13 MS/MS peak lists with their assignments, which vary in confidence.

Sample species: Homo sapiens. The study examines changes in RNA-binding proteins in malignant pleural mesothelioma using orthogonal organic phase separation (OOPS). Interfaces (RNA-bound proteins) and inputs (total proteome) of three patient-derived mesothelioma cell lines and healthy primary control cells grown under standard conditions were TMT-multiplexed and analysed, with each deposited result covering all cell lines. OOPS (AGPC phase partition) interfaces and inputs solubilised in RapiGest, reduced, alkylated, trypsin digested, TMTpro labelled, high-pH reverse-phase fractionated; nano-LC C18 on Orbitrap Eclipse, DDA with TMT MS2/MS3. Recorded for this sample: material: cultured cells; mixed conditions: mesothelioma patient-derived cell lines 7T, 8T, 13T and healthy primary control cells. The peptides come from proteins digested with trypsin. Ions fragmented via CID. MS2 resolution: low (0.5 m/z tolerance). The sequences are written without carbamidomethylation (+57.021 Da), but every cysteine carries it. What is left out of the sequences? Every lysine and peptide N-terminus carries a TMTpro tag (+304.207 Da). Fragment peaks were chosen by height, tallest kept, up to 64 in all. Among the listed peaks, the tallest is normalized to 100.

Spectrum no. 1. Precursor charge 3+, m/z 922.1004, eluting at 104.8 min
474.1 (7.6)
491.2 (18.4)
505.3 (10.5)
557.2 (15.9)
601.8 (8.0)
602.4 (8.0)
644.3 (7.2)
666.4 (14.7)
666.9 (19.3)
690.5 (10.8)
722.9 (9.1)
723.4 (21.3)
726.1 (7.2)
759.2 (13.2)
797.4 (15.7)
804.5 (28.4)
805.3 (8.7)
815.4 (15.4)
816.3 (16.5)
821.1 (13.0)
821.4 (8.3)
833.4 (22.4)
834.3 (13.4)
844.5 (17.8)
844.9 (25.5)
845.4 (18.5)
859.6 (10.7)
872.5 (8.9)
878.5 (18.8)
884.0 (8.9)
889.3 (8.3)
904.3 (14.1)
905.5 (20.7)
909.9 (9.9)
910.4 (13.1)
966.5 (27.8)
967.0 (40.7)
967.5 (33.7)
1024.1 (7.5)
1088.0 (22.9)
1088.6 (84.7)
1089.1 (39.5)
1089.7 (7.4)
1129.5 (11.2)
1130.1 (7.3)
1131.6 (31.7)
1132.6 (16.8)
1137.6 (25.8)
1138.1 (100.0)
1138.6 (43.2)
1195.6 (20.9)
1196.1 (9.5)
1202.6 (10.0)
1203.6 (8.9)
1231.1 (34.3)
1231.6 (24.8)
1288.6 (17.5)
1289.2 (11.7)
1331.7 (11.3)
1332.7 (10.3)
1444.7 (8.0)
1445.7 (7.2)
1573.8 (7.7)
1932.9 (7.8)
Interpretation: SLGQNPTEAELQDMINEVDADGN
Confidence: 90%
Alternatives: none
Matched intensity: 36% | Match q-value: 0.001 | Order not fixed by the main ion series: S1-L2, G3-Q4, P6-E8, Q12-D13, N16-E17, D19-D21, G22-N23
Assigned peaks:
  474.1 y5-NH3
  491.2 y5
  505.3 b2
  601.8 b9 2+
  666.4 b10 2+
  690.5 b4
  722.9 b11 2+
  804.5 b5
  805.3 b5 isotope
  815.4 y8-H2O
  816.3 y8-NH3
  833.4 y8
  834.3 y8 isotope
  844.9 b13 2+
  910.4 b14 2+
  966.5 b15 2+
  1088.0 b17 2+
  1131.6 b8
  1132.6 b8 isotope
  1137.6 b18 2+
  1202.6 b9
  1203.6 b9 isotope
  1288.6 b21 2+
  1331.7 b10
  1332.7 b10 isotope
  1444.7 b11
  1445.7 b11 isotope

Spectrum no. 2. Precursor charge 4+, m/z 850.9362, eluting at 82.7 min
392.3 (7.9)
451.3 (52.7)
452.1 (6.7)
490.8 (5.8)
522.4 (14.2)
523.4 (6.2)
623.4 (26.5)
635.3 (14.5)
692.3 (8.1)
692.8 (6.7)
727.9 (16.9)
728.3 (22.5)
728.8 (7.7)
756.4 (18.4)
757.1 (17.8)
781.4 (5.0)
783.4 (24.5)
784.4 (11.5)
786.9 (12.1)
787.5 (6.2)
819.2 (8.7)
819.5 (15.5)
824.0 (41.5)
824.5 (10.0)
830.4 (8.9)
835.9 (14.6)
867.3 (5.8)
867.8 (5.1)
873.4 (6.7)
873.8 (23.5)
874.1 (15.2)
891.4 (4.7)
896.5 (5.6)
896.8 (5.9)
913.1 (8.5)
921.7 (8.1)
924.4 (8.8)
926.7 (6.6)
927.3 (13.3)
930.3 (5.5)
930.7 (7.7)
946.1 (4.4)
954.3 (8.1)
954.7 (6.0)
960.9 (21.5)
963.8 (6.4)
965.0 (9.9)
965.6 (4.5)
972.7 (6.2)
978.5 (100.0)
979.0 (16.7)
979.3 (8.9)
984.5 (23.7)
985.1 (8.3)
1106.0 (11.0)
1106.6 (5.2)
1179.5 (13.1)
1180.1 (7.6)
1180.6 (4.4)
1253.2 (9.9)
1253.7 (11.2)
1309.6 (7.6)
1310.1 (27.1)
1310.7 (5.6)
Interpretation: HTGPGILSMANAGPNTN(+0.98)GSQFFICTAK
Confidence: 55%
Alternatives: HTGPGILSMANAGPN(+0.98)TNGSQFFICTAK - 30%; HTGPGILSMAN(+0.98)AGPNTNGSQFFICTAK - 10%
The fragments leave the site open.
Assigned peaks (top candidate):
  392.3 y4 2+
  451.3 y1
  490.8 b7 2+
  522.4 y2
  523.4 y2 isotope
  623.4 y3
  635.3 b10 2+
  692.3 b11 2+
  727.9 b12 2+
  756.4 b13 2+
  783.4 y4
  784.4 y4 isotope
  896.5 y5
  1106.0 b20 2+
  1179.5 b21 2+
  1253.2 b22 2+
  1310.1 b23 2+

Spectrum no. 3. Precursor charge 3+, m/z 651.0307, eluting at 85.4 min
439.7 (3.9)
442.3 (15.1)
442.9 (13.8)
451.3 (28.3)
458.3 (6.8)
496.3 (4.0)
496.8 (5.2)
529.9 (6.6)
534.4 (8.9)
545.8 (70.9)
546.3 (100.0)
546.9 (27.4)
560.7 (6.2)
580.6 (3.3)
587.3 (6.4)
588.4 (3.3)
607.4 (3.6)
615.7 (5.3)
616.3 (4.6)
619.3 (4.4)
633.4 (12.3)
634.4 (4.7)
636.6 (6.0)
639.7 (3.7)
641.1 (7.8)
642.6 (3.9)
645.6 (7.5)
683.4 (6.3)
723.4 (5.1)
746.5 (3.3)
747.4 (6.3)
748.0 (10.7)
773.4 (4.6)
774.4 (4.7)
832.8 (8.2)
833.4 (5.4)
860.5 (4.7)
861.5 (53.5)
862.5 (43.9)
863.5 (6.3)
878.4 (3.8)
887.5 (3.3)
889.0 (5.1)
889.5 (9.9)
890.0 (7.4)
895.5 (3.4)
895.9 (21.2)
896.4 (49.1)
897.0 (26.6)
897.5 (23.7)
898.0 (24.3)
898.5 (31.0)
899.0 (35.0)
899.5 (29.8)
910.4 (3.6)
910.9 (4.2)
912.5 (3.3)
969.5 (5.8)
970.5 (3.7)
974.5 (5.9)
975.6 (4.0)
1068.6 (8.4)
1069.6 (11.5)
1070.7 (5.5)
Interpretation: TGAIVDVPVGEELLGR and a sodium ion in place of a proton (+21.982 Da), position not fixed by the fragments
Confidence: 40%
Alternatives: none
Assigned peaks:
  458.3 y4
  496.3 y9 2+
  534.4 b3
  545.8 y10 2+
  587.3 y5
  588.4 y5 isotope
  746.5 b5
  773.4 y15 2+
  861.5 b6
  889.5 b15 2+

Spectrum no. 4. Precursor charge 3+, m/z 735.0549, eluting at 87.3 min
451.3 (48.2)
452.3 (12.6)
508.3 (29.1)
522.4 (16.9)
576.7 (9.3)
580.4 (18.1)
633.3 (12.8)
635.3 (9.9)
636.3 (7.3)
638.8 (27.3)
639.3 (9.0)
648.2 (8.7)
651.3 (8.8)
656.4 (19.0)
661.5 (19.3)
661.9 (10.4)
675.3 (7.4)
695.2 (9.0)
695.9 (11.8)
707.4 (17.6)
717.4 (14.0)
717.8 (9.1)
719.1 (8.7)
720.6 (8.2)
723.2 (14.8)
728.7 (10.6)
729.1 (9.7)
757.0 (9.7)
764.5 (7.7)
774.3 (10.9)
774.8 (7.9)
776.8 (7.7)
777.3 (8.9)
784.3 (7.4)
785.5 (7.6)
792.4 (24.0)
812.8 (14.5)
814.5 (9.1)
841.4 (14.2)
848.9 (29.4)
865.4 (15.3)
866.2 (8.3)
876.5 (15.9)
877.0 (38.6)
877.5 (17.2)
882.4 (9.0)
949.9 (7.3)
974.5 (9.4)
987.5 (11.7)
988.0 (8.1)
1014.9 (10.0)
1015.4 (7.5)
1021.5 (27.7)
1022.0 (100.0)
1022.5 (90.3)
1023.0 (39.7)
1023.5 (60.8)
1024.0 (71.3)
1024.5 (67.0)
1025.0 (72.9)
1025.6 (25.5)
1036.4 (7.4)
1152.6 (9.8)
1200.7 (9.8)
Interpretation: FGFPEGSVELYAEK plus a sodium ion in place of a proton (+21.982 Da), site not determined
Confidence: 40%
Alternatives: none
Assigned peaks:
  451.3 y1
  580.4 y2
  633.3 y8 2+ or y3-H2O
  638.8 b9 2+
  651.3 y3
  656.4 b3
  661.5 y9 2+
  729.1 precursor-H2O 3+
  774.3 y11 2+
  777.3 b11 2+
  812.8 b12 2+
  814.5 y4
  876.5 y13 2+
  882.4 b5

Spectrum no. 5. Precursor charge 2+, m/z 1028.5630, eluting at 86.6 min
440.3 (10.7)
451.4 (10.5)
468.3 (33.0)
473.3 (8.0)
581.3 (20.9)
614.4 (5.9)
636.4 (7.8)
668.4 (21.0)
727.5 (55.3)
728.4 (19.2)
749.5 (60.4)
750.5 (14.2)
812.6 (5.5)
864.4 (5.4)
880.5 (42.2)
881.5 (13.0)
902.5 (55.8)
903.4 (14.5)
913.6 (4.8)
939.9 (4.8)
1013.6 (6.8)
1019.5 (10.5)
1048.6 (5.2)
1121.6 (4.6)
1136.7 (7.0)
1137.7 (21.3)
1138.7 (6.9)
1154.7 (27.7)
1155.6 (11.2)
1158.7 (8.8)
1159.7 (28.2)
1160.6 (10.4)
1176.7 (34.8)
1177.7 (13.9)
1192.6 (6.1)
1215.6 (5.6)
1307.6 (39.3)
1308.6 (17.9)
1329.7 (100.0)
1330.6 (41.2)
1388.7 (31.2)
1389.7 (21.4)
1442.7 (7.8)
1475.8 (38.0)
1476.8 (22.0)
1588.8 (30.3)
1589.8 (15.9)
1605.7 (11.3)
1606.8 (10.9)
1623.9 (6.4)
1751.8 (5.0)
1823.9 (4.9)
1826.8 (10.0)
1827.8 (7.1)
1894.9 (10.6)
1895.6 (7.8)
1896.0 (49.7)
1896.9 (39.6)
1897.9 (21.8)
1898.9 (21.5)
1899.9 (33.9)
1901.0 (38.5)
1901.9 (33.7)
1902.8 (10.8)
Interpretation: YISPDQLADLYK with a sodium ion in place of a proton (+21.982 Da); the site is not settled
Confidence: 90%
Alternatives: none
Assigned peaks:
  440.3 a1
  451.4 y1
  468.3 b1
  581.3 b2
  614.4 y2
  668.4 b3
  727.5 y3
  728.4 y3 isotope
  864.4 y4
  880.5 b5
  881.5 b5 isotope
  1019.5 precursor-H2O 2+
  1048.6 y6
  1121.6 b7
  1158.7 y7-H2O
  1159.7 y7-NH3
  1160.6 y7-NH3 isotope
  1176.7 y7
  1177.7 y7 isotope
  1192.6 b8
  1329.7 b9
  1330.6 b9 isotope
  1388.7 y9
  1389.7 y9 isotope
  1442.7 b10
  1475.8 y10
  1476.8 y10 isotope
  1588.8 y11
  1589.8 y11 isotope
  1605.7 b11
  1606.8 b11 isotope

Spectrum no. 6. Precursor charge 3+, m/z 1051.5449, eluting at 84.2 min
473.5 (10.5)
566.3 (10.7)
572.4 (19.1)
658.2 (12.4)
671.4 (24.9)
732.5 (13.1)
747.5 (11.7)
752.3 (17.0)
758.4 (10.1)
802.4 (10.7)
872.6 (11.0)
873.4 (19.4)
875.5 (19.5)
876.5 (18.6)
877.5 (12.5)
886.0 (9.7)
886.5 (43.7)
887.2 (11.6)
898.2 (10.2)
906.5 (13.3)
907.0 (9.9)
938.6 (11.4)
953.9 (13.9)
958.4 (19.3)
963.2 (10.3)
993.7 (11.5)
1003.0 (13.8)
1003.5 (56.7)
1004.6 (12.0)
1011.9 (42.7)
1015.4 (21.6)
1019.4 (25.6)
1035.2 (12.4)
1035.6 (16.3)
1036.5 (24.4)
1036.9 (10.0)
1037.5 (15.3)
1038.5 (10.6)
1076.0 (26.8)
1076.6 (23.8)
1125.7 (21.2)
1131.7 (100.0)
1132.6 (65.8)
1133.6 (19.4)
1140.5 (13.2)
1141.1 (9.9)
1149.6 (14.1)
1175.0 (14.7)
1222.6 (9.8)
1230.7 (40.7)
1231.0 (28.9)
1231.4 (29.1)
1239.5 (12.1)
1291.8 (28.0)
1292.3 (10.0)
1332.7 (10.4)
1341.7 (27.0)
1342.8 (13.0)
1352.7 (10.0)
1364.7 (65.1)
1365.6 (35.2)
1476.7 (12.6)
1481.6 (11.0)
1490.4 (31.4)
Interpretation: VTELQQQPLCTSVNTIYDN(+0.98)AVQGLR
Confidence: 95%
Alternatives: none
Matched intensity: 50% | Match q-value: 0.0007 | Order not fixed by the main ion series: V1-L4, C10-S12, N14-T15, N19-A20, V21-R25
Assigned peaks:
  572.4 y5
  732.5 y13 2+
  747.5 b4
  758.4 y7
  873.4 y8
  875.5 b5
  886.0 b13-H2O 2+
  906.5 y16 2+
  963.2 y17 2+
  993.7 b15-H2O 2+
  1003.5 b6
  1004.6 b6 isotope
  1011.9 y18 2+
  1019.4 y9-NH3
  1036.5 y9
  1076.0 y19 2+
  1131.7 b7
  1132.6 b7 isotope
  1140.5 b17 2+
  1149.6 y10
  1341.7 b9
  1342.8 b9 isotope
  1364.7 y12
  1365.6 y12 isotope

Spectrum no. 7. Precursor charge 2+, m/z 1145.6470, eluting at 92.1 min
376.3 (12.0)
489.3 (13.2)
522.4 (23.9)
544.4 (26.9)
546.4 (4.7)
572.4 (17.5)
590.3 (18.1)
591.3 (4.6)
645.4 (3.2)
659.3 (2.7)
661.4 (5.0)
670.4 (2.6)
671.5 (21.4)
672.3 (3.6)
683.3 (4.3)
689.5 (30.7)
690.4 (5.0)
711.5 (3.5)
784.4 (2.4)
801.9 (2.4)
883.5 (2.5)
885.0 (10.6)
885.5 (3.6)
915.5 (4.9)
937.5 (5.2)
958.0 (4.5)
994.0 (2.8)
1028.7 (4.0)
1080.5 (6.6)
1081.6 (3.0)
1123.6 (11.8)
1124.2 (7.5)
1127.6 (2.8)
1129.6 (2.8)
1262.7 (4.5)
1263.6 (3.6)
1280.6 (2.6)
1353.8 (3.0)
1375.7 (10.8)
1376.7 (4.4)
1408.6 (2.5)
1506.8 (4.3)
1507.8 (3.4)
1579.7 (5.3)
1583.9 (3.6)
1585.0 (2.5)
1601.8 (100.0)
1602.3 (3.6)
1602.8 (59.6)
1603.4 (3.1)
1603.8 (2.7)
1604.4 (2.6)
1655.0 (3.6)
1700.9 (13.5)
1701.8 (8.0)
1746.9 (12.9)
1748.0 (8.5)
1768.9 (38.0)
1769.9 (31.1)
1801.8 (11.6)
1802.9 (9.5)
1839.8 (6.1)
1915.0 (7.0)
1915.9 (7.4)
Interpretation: unassigned

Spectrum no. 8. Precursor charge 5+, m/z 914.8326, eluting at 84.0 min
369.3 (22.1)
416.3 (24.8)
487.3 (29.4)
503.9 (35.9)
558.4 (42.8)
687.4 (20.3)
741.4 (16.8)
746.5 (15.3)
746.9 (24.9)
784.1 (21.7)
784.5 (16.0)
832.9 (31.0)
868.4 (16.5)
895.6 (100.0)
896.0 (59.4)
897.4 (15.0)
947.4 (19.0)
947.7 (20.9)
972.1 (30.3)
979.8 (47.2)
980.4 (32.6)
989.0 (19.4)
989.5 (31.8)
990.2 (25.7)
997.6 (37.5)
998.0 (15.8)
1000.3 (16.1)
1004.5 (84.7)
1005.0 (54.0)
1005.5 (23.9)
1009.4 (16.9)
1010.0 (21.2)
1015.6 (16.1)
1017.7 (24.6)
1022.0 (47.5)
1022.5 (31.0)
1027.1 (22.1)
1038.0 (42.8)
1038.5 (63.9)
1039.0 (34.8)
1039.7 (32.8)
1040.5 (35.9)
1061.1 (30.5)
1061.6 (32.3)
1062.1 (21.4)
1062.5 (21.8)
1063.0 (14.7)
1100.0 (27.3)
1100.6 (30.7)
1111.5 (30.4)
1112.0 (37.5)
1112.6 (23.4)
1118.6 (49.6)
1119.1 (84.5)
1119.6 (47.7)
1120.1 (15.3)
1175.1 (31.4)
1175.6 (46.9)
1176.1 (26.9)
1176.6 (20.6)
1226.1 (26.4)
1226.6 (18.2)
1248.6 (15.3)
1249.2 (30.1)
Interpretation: KPATPAEDDEDDDIDLFGS(+79.97)DNEEEDKEAAQLR
Confidence: 90%
Alternatives: none
Matched intensity: 26% | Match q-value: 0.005 | Order not fixed by the main ion series: P2-T4, P5-D13, G18-D20, N21-K26, Q30-R32
Assigned peaks:
  369.3 b1 2+
  416.3 y3
  487.3 y4
  503.9 b4 2+
  558.4 y5
  687.4 y6
  868.4 y12 2+
  895.6 precursor-H3PO4 5+
  1004.5 b13 2+
  1061.1 b14 2+
  1111.5 y16 2+
  1118.6 b15 2+
  1175.1 b16 2+
  1248.6 b17 2+

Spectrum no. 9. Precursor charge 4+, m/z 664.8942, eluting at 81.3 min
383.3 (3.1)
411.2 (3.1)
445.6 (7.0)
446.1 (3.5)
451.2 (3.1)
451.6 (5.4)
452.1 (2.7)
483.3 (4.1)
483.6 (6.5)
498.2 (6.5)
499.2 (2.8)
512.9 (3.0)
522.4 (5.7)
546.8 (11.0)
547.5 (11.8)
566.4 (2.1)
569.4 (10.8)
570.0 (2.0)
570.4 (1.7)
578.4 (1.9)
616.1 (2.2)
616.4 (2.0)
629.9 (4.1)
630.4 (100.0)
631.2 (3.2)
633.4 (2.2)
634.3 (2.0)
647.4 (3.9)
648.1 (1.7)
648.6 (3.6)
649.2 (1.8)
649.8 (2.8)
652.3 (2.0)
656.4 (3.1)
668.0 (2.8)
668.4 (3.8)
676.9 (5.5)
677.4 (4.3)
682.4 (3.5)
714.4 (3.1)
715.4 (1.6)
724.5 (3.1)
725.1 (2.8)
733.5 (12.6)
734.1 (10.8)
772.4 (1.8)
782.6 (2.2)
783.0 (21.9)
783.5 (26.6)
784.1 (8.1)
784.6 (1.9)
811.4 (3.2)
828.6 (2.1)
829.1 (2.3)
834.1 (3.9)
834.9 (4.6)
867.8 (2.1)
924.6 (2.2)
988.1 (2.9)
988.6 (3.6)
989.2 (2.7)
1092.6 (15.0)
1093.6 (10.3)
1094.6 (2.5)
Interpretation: KISSIQSIVPALEIAN(+0.98)AHR
Confidence: 95%
Alternatives: none
Matched intensity: 25% | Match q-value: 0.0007 | Order not fixed by the main ion series: K1-I8, P10-A11, A15-N16, A17-R19
Assigned peaks:
  383.3 y3
  546.8 y10 2+
  569.4 y5
  682.4 y6
  733.5 b8 2+
  783.5 b9 2+
  811.4 y7
  924.6 y8
  988.1 b13 2+
  1092.6 y10
  1093.6 y10 isotope

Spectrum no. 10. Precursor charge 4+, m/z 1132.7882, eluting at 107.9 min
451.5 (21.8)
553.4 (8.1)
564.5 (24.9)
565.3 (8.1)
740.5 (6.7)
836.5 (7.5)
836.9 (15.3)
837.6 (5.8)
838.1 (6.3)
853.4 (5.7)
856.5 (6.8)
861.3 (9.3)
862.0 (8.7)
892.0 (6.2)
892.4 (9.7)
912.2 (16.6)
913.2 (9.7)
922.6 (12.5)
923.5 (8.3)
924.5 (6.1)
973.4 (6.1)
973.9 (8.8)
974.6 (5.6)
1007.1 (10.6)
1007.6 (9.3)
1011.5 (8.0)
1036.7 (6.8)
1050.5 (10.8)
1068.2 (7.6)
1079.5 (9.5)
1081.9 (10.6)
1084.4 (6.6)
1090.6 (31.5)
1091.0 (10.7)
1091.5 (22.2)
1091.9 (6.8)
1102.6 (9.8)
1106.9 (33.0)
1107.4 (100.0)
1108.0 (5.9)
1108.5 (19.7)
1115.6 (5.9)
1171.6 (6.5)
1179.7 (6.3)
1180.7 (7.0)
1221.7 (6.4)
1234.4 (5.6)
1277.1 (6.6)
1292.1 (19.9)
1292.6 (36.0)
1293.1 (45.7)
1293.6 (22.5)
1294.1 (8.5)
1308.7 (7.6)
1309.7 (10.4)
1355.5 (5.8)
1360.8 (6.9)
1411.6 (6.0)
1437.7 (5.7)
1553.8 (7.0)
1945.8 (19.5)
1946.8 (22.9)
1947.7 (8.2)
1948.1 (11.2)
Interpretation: TFQQIQEEEDDDYPGSYS(+79.97)PQDPSAGPLLTEELIK
Confidence: 60%
Alternatives: TFQQIQEEEDDDYPGS(+79.97)YSPQDPSAGPLLTEELIK - 5%; TFQQIQEEEDDDYPGSYSPQDPS(+79.97)AGPLLTEELIK - 5%
The fragments leave the site open.
Assigned peaks (top candidate):
  451.5 y1
  553.4 b2
  564.5 y2
  565.3 y2 isotope
  836.9 y13 2+
  892.0 b12 2+
  922.6 b5
  923.5 b5 isotope
  1036.7 y6
  1050.5 b6
  1090.6 y17 2+
  1171.6 y18 2+
  1179.7 b7
  1292.6 y21 2+
  1308.7 b8
  1437.7 b9
  1945.8 b13
  1946.8 b13 isotope

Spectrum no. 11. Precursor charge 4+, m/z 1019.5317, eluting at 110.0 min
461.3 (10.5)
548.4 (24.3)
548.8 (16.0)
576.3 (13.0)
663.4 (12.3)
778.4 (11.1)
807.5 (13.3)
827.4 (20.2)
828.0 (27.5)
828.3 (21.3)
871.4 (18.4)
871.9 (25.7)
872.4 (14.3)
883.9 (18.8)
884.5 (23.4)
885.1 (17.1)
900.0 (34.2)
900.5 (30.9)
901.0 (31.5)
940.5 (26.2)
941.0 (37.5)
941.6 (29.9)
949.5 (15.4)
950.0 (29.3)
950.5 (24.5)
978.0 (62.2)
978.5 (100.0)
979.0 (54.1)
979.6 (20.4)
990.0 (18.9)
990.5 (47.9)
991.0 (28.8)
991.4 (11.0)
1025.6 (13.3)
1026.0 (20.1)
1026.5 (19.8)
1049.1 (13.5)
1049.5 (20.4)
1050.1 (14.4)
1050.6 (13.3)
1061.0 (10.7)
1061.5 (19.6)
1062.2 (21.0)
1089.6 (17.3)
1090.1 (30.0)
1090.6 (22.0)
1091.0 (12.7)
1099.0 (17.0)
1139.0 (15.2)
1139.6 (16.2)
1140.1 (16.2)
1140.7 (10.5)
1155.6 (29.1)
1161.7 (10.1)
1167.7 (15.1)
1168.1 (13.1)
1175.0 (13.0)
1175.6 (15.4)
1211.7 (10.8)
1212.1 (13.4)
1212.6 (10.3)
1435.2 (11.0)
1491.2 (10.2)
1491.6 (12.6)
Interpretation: NMITGTSQADCAVLIVAAGVGEFEAGISKN(+0.98)GQTR
Confidence: 85%
Alternatives: none
Matched intensity: 26% | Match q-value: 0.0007 | Order not fixed by the main ion series: N1-I3, T4-V13, I15-V16, E22-I27, S28-K29, G31-R34
Assigned peaks:
  461.3 y4
  548.4 y7 2+
  576.3 y5
  663.4 b3
  871.4 y13 2+
  900.0 y14 2+
  949.5 y15 2+
  978.0 y16 2+
  990.5 y6-H2O or b16 2+
  1026.0 b17 2+
  1049.5 y18 2+
  1061.0 b18 2+
  1089.6 b19 2+ or y19-H2O 2+
  1155.6 y20 2+
  1167.7 b21 2+
  1212.1 y21 2+

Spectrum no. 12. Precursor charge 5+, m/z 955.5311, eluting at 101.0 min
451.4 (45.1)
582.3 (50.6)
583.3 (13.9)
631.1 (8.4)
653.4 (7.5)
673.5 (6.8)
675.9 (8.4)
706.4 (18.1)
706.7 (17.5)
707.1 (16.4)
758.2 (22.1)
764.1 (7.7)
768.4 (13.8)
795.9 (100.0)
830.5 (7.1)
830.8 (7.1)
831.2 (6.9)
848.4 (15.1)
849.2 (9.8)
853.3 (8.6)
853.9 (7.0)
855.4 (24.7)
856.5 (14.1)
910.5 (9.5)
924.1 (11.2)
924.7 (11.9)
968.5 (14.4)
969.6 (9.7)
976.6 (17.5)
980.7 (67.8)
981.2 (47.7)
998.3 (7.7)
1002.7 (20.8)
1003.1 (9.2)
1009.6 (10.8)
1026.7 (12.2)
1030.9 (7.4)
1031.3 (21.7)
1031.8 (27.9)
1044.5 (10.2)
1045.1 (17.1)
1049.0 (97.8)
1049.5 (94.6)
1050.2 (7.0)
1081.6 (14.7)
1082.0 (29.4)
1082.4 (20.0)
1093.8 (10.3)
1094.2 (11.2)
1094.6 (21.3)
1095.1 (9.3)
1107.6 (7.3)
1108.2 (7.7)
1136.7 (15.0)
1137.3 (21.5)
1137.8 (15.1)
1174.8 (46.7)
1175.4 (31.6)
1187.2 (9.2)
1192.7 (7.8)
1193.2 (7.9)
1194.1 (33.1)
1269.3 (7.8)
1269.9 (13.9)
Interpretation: QSKPVTTPEEIAQVATISAN(+0.98)GDKEIGNIISDAMK
Confidence: 75%
Alternatives: QSKPVTTPEEIAQVATISANGDKEIGN(+0.98)IISDAMK - 10%
The fragments leave the site open.
Assigned peaks (top candidate):
  451.4 y1
  582.3 y2
  583.3 y2 isotope
  653.4 y3
  675.9 b7 2+
  768.4 y4
  853.9 b10 2+
  855.4 y5
  856.5 y5 isotope
  924.7 a3
  968.5 y6
  969.6 y6 isotope
  1009.6 b13 2+
  1049.5 b4
  1081.6 y7
  1094.6 b15 2+
  1107.6 y15 2+
  1137.3 b24 3+
  1174.8 b25 3+
  1192.7 b17-H2O 2+
  1194.1 b26 3+

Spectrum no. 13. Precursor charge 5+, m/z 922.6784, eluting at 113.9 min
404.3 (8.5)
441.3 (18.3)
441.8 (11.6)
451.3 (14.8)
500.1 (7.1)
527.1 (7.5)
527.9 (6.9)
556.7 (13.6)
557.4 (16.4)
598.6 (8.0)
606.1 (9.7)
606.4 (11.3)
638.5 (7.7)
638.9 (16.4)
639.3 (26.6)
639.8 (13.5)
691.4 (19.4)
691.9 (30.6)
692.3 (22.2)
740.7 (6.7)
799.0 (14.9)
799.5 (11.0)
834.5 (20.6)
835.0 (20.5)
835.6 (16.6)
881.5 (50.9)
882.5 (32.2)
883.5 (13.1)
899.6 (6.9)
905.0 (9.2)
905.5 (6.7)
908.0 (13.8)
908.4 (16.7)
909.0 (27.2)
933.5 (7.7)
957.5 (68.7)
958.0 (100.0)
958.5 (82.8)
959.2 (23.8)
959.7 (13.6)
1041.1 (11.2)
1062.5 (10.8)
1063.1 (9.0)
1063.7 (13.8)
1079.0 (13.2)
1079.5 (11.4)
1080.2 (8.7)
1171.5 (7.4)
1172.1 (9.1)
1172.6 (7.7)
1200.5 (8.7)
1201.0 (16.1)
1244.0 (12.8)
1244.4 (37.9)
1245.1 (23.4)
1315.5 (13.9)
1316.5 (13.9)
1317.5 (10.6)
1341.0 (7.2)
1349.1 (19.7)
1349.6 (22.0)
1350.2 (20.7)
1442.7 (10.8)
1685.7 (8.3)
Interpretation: KIGYNPDTVAFVPISGWN(+0.98)GDNMLEPSANMPWFK
Confidence: 40%
Alternatives: KIGYN(+0.98)PDTVAFVPISGWNGDNMLEPSANMPWFK - 10%; KIGYNPDTVAFVPISGWNGDN(+0.98)MLEPSANMPWFK - 10%; KIGYNPDTVAFVPISGWNGDNMLEPSAN(+0.98)MPWFK - 10%
The fragments leave the site open.
Assigned peaks (top candidate):
  441.3 y4 2+
  451.3 y1
  598.6 y2
  691.9 y9 2+
  799.0 b9 2+
  834.5 b10 2+
  881.5 y4
  882.5 y4 isotope
  958.0 b12 2+
  1062.5 b14 2+
  1079.0 y16 2+
  1171.5 y17 2+
  1200.5 y18 2+
  1244.0 y19 2+
  1349.1 y21 2+